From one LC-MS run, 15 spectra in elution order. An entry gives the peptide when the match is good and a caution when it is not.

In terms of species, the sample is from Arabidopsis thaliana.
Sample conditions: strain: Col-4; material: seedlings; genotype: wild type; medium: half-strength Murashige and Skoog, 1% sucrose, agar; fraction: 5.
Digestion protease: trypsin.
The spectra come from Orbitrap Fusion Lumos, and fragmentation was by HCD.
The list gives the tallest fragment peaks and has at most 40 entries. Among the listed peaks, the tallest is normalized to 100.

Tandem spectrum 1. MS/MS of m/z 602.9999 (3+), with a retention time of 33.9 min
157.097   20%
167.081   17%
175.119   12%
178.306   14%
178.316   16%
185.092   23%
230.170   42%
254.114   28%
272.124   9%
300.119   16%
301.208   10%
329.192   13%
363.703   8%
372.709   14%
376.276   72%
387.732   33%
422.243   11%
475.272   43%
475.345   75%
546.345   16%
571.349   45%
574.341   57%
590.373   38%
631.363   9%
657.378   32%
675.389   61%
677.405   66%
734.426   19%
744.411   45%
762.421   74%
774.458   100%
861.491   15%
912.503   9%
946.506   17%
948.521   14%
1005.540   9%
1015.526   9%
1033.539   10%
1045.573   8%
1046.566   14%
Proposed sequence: [TMT6plex]-ASSVTSPSSPSDVK[TMT6plex]
Match probability: 0.99
Modified residues: a TMT 6/10/11-plex tag on the N-terminus and a TMT 6/10/11-plex tag on K14; Precursor error: +0.1 ppm; Termini: one end was not made by the enzyme; Residues whose order the peaks leave open: none
Peak assignments: 157.097 (internal SP-CO) | 167.081 (internal SP-H2O) | 185.092 (internal SP) | 230.170 (whole tag) | 254.114 (internal SPS-H2O) | 272.124 (internal SPS) | 300.119 (internal PSD) | 301.208 (b(1)) | 376.276 (y(1)) | 387.732 (y(5)^2+) | 422.243 (y(6)-H2O^2+) | 475.272 (b(3)) | 475.345 (y(2)) | 546.345 (a(4)) | 574.341 (b(4)) | 590.373 (y(3)) | 657.378 (b(5)-H2O) | 675.389 (b(5)) | 677.405 (y(4)) | 734.426 (a(6)) | 744.411 (b(6)-H2O) | 762.421 (b(6)) | 774.458 (y(5)) | 861.491 (y(6)) | 946.506 (b(8)) | 948.521 (y(7)) | 1005.540 (a(9)) | 1015.526 (b(9)-H2O) | 1033.539 (b(9)) | 1045.573 (y(8))

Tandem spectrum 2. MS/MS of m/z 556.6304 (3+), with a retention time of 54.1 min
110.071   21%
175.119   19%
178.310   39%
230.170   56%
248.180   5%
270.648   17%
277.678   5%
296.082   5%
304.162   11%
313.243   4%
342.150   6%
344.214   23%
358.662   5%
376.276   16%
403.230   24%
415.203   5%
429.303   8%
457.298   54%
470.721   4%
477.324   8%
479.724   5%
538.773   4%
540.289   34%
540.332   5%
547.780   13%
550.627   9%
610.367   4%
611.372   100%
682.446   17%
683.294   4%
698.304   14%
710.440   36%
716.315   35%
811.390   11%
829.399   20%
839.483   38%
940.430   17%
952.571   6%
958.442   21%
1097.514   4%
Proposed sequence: [TMT6plex]-NLPGVELC[Carbamidomethyl]H[Oxidation]VER
Match probability: 0.85
Modified residues: a TMT 6/10/11-plex tag on the N-terminus, carbamidomethylation on C8 and oxidation on H9; Precursor error: +1.8 ppm; Residues whose order the peaks leave open: P3-G4, C8-H9
Peak assignments: 110.071 (imm H) | 175.119 (y(1)) | 230.170 (whole tag) | 304.162 (y(2)) | 344.214 (b(1)) | 358.662 (y(5)^2+) | 403.230 (y(3)) | 415.203 (y(6)^2+) | 429.303 (a(2)) | 457.298 (b(2)) | 470.721 (y(7)-H2O^2+) | 479.724 (y(7)^2+) | 550.627 (parent-H2O^3+) | 611.372 (b(4)) | 682.446 (a(5)) | 698.304 (y(5)-H2O) | 710.440 (b(5)) | 716.315 (y(5)) | 811.390 (y(6)-H2O) | 829.399 (y(6)) | 839.483 (b(6)) | 940.430 (y(7)-H2O) | 952.571 (b(7)) | 958.442 (y(7)) | 1097.514 (y(9)-NH3)

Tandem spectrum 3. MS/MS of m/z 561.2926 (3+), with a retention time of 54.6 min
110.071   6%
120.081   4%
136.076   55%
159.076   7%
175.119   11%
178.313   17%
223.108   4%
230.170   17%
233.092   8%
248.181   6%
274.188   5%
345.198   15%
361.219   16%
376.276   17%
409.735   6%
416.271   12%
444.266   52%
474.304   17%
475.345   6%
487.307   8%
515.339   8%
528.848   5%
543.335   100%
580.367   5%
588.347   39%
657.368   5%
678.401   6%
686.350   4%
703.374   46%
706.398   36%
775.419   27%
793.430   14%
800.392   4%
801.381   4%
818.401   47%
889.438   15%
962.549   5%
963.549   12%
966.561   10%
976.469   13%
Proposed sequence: [TMT6plex]-DVVYSADN[Deamidated]NLSVR
Match probability: 0.95
Modified residues: a TMT 6/10/11-plex tag on the N-terminus and deamidation on N8; Precursor error: +2.3 ppm; Residues whose order the peaks leave open: none
Peak assignments: 136.076 (imm Y) | 159.076 (internal SA) | 175.119 (y(1)) | 230.170 (whole tag) | 274.188 (y(2)) | 345.198 (b(1)) | 361.219 (y(3)) | 416.271 (a(2)) | 444.266 (b(2)) | 474.304 (y(4)) | 515.339 (a(3)) | 543.335 (b(3)) | 588.347 (y(5)) | 678.401 (a(4)) | 686.350 (y(6)-NH3) | 703.374 (y(6)) | 706.398 (b(4)) | 775.419 (b(5)-H2O) | 793.430 (b(5)) | 800.392 (y(7)-H2O) | 801.381 (y(7)-NH3) | 818.401 (y(7)) | 889.438 (y(8)) | 976.469 (y(9))

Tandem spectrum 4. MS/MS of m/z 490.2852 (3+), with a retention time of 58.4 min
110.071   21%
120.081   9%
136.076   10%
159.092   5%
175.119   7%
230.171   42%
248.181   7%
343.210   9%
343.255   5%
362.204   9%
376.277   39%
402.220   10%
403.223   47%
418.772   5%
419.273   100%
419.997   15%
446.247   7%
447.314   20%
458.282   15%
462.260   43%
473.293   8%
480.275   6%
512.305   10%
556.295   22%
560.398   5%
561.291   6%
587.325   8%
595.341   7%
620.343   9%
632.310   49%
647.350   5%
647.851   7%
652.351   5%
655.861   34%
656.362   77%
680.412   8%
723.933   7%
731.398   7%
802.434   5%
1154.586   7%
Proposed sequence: unknown

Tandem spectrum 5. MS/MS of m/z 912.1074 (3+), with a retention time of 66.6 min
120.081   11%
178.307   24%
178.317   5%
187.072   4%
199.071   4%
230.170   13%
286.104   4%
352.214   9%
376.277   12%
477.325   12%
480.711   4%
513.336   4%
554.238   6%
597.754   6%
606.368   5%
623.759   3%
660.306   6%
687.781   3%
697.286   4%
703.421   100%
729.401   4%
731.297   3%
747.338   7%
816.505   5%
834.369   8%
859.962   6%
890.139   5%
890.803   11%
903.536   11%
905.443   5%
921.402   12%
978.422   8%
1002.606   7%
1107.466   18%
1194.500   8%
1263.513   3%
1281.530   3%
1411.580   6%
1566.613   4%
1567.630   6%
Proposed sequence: [TMT6plex]-GEEDSSSGESSESSFVSIPETK[TMT6plex] selected as M+1
Match probability: 0.99
Modified residues: a TMT 6/10/11-plex tag on the N-terminus and a TMT 6/10/11-plex tag on K22; Residues whose order the peaks leave open: G1-D4, E12-F15
Peak assignments: 120.081 (imm F) | 187.072 (internal GE) | 230.170 (whole tag) | 352.214 (y(4)^2+) | 376.277 (y(1)) | 477.325 (y(2)) | 606.368 (y(3)) | 660.306 (b(4)) | 703.421 (y(4)) | 747.338 (b(5)) | 816.505 (y(5)) | 834.369 (b(6)) | 903.536 (y(6)) | 921.402 (b(7)) | 978.422 (b(8)) | 1002.606 (y(7)) | 1107.466 (b(9)) | 1194.500 (b(10)) | 1263.513 (b(11)-H2O) | 1281.530 (b(11))

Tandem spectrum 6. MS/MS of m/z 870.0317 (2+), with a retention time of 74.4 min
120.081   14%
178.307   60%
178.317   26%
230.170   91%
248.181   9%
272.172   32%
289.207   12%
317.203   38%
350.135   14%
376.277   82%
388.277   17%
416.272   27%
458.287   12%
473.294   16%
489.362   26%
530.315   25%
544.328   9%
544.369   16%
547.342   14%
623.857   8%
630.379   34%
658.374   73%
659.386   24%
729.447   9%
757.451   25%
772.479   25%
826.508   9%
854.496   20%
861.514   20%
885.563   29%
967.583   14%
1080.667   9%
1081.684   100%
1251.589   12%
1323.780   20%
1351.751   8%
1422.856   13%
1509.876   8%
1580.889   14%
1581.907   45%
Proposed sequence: [TMT6plex]-SVGGQPVLIDS[Dehydrated]VK[TMT6plex]
Match probability: 0.85
Modified residues: a TMT 6/10/11-plex tag on the N-terminus, dehydration on S11 and a TMT 6/10/11-plex tag on K13; Precursor error: +5.4 ppm; Residues whose order the peaks leave open: P6-V7, S11-V12
Peak assignments: 230.170 (whole tag) | 289.207 (a(1)) | 317.203 (b(1)) | 376.277 (y(1)) | 388.277 (a(2)) | 416.272 (b(2)) | 473.294 (b(3)) | 530.315 (b(4)) | 544.369 (y(3)) | 630.379 (a(5)) | 658.374 (b(5)) | 772.479 (y(5)) | 854.496 (b(7)) | 861.514 (parent-NH3^2+) | 885.563 (y(6)) | 967.583 (b(8)) | 1080.667 (b(9)) | 1081.684 (y(8)) | 1323.780 (y(11)) | 1422.856 (y(12))

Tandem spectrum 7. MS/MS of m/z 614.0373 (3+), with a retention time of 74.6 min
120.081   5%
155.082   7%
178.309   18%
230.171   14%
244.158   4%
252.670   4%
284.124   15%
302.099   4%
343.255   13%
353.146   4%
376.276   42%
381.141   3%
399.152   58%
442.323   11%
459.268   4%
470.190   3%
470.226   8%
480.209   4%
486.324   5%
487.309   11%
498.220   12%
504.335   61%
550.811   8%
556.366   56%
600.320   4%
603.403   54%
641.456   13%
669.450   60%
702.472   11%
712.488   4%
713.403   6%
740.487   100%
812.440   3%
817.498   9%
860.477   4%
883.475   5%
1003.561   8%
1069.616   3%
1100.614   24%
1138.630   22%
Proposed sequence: [TMT6plex]-IVNIAPGEDVVQK[TMT6plex]
Match probability: 0.99
Modified residues: a TMT 6/10/11-plex tag on the N-terminus and a TMT 6/10/11-plex tag on K13; Precursor error: +1.6 ppm; Termini: one end was not made by the enzyme; Residues whose order the peaks leave open: G7-E8
Peak assignments: 155.082 (internal PG) | 230.171 (whole tag) | 244.158 (y(2)-NH3^2+) | 252.670 (y(2)^2+) | 284.124 (internal PGE) | 302.099 (internal GED) | 343.255 (b(1)) | 376.276 (y(1)) | 399.152 (internal PGED) | 442.323 (b(2)) | 486.324 (y(2)-H2O) | 487.309 (y(2)-NH3) | 498.220 (internal PGEDV) | 504.335 (y(2)) | 550.811 (y(8)^2+) | 556.366 (b(3)) | 603.403 (y(3)) | 641.456 (a(4)) | 669.450 (b(4)) | 702.472 (y(4)) | 712.488 (a(5)) | 740.487 (b(5)) | 817.498 (y(5)) | 1003.561 (y(7)) | 1100.614 (y(8)) | 1138.630 (b(9))

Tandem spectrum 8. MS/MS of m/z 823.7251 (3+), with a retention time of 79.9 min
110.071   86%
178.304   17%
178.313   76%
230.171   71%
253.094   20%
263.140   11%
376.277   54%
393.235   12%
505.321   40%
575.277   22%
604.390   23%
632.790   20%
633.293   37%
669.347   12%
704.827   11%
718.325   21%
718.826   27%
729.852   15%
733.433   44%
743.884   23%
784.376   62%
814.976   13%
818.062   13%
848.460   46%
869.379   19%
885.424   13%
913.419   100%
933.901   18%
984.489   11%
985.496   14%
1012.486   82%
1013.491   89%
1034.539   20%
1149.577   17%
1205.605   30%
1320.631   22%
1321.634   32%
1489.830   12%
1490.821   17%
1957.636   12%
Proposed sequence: [TMT6plex]-YFEDEVHN[Deamidated]GNWDEVEK[TMT6plex]
Match probability: 0.99
Modified residues: a TMT 6/10/11-plex tag on the N-terminus, deamidation on N8 and a TMT 6/10/11-plex tag on K16; Precursor error: -0.1 ppm; Residues whose order the peaks leave open: F2-E3, G9-N10
Peak assignments: 110.071 (imm H) | 230.171 (whole tag) | 253.094 (internal HN[Deamidated]) | 376.277 (y(1)) | 393.235 (b(1)) | 505.321 (y(2)) | 575.277 (b(7)^2+) | 604.390 (y(3)) | 632.790 (b(8)^2+) | 669.347 (b(3)) | 718.325 (b(10)^2+) | 718.826 (b(10)^2+ iso1) | 733.433 (y(4)) | 784.376 (b(4)) | 848.460 (y(5)) | 885.424 (a(5)) | 913.419 (b(5)) | 984.489 (a(6)) | 1012.486 (b(6)) | 1013.491 (b(6) iso1) | 1034.539 (y(6)) | 1205.605 (y(8)) | 1320.631 (y(9)) | 1321.634 (y(9) iso1)

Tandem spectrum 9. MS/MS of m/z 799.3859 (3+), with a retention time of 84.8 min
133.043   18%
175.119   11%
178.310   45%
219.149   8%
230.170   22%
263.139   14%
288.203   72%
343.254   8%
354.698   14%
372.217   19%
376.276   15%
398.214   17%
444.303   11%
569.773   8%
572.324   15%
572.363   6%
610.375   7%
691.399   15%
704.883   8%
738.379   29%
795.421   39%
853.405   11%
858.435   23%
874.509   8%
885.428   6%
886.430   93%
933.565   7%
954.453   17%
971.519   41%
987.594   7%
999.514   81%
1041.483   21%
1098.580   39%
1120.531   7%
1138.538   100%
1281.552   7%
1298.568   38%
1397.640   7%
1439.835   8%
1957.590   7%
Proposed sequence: [TMT6plex]-LTQD[Dehydrated]GC[Carbamidomethyl]IVC[Carbamidomethyl]PSTDSTFDLR
Match probability: 0.85
Modified residues: a TMT 6/10/11-plex tag on the N-terminus, dehydration on D4, carbamidomethylation on C6 and carbamidomethylation on C9; Precursor error: +0.3 ppm; Residues whose order the peaks leave open: D4-C6, S14-D17
Peak assignments: 133.043 (imm C(cam)) | 175.119 (y(1)) | 230.170 (whole tag) | 288.203 (y(2)) | 343.254 (b(1)) | 444.303 (b(2)) | 569.773 (y(10)^2+) | 572.363 (b(3)) | 738.379 (y(6)) | 853.405 (y(7)) | 858.435 (a(6)) | 886.430 (b(6)) | 954.453 (y(8)) | 971.519 (a(7)) | 999.514 (b(7)) | 1041.483 (y(9)) | 1098.580 (b(8)) | 1120.531 (y(10)-H2O) | 1138.538 (y(10)) | 1281.552 (y(11)-NH3) | 1298.568 (y(11)) | 1397.640 (y(12))

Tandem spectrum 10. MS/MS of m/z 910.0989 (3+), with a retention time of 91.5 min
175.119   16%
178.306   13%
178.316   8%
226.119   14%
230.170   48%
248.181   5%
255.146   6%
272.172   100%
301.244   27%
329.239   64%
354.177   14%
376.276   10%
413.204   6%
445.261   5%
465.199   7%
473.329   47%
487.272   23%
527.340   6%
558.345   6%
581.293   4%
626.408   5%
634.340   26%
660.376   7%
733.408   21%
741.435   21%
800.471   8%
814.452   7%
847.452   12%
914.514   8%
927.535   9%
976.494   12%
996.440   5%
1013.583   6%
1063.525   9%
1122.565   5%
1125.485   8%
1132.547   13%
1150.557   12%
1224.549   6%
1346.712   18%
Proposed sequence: [TMT6plex]-AADFVNESSPQQVEAFDEFDPR selected as M+1
Match probability: 0.99
Modified residues: a TMT 6/10/11-plex tag on the N-terminus; Residues whose order the peaks leave open: A1-D3, P10-Q12, A15-D20
Peak assignments: 175.119 (y(1)) | 226.119 (internal PQ) | 230.170 (whole tag) | 255.146 (y(2)-NH3) | 272.172 (y(2)) | 354.177 (internal PQQ) | 487.272 (b(3)) | 634.340 (b(4)) | 733.408 (b(5)) | 847.452 (b(6)) | 976.494 (b(7)) | 996.440 (y(8)) | 1063.525 (b(8)) | 1122.565 (a(9)) | 1125.485 (y(9)) | 1132.547 (b(9)-H2O) | 1150.557 (b(9)) | 1224.549 (y(10))

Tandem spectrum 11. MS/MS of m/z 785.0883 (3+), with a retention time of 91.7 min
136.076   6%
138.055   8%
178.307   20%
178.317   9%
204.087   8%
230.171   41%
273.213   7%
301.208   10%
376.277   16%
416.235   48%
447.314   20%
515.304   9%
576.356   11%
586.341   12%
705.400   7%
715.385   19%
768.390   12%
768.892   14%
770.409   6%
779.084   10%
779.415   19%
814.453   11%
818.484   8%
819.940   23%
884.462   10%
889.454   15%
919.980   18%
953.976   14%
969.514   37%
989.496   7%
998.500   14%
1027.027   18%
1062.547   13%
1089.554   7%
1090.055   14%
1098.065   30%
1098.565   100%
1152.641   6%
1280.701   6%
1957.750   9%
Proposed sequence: no confident match

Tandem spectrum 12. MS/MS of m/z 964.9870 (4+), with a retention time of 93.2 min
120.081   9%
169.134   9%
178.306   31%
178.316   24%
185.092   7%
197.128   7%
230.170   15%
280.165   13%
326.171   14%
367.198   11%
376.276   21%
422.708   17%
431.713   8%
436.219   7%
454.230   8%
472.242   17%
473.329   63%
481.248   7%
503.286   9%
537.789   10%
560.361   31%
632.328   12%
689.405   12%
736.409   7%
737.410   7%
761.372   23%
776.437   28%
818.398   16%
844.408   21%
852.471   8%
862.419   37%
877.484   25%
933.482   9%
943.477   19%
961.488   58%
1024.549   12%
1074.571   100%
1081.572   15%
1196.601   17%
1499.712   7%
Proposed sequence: [TMT6plex]-AMAEETVLPSLSSVATSQPVESSEN[Deamidated]GFTSESPK[TMT6plex] selected as M+1
Match probability: 0.90
Modified residues: a TMT 6/10/11-plex tag on the N-terminus, deamidation on N25 and a TMT 6/10/11-plex tag on K33; Residues whose order the peaks leave open: A1-A3, P9-E21, S22-E24
Peak assignments: 120.081 (imm F) | 169.134 (internal PV-CO) | 185.092 (internal PS) | 197.128 (internal PV) | 230.170 (whole tag) | 326.171 (internal PVE) | 376.276 (y(1)) | 454.230 (internal QPVE) | 472.242 (internal PSLSS) | 473.329 (y(2)) | 503.286 (b(3)) | 560.361 (y(3)) | 632.328 (b(4)) | 689.405 (y(4)) | 761.372 (b(5)) | 776.437 (y(5)) | 844.408 (b(6)-H2O) | 862.419 (b(6)) | 877.484 (y(6)) | 943.477 (b(7)-H2O) | 961.488 (b(7)) | 1024.549 (y(7)) | 1074.571 (b(8)) | 1081.572 (y(8)) | 1196.601 (y(9)) | 1499.712 (y(12))

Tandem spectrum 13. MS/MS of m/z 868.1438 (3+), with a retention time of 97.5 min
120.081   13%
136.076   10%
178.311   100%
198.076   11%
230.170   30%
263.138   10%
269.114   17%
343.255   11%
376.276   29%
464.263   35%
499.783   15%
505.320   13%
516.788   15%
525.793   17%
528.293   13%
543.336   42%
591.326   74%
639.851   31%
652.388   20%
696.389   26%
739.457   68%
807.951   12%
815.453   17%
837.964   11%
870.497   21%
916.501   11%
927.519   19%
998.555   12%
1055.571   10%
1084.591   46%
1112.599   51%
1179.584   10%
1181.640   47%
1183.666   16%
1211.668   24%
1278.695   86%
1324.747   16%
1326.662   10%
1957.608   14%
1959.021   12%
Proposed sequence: [TMT6plex]-VHTEPLSGLIFTQESLITAC[Carbamidomethyl]R selected as M+1
Match probability: 0.55
Peak assignments: 120.081 (imm F) | 230.170 (whole tag) | 516.788 (b(8)-H2O^2+) | 525.793 (b(8)^2+) | 696.389 (b(4))

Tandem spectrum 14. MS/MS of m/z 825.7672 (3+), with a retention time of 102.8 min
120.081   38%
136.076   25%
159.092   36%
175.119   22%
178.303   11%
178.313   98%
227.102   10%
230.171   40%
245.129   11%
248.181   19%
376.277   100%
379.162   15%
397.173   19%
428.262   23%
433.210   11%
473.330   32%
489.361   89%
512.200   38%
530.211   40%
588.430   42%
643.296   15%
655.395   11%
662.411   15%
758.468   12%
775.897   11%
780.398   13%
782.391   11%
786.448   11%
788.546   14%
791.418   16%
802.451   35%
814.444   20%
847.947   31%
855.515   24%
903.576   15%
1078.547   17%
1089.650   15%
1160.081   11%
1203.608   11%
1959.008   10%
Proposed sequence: [TMT6plex]-EGYVWTWGQPWPPGDIK[TMT6plex] selected as M+1
Match probability: 0.40
Could also be: [TMT6plex]-EGYVWTWGQ[Deamidated]PWPPGDIK[TMT6plex] (0.10)
The extra dalton could be deamidation or an isotope peak.
Peak assignments (top candidate): 136.076 (imm Y) | 159.092 (imm W) | 230.171 (whole tag) | 376.277 (y(1)) | 428.262 (y(6)^2+) | 489.361 (y(2)) | 758.468 (y(5)) | 855.515 (y(6))

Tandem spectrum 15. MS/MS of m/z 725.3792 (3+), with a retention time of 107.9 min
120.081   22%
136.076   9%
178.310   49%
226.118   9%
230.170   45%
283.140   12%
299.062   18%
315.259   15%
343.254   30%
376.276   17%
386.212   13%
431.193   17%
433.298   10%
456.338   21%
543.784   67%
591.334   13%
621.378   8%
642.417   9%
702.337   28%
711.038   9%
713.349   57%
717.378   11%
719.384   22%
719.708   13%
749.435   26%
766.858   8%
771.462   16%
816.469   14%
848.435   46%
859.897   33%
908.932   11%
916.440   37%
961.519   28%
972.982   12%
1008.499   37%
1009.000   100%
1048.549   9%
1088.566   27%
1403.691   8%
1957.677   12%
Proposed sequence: unidentified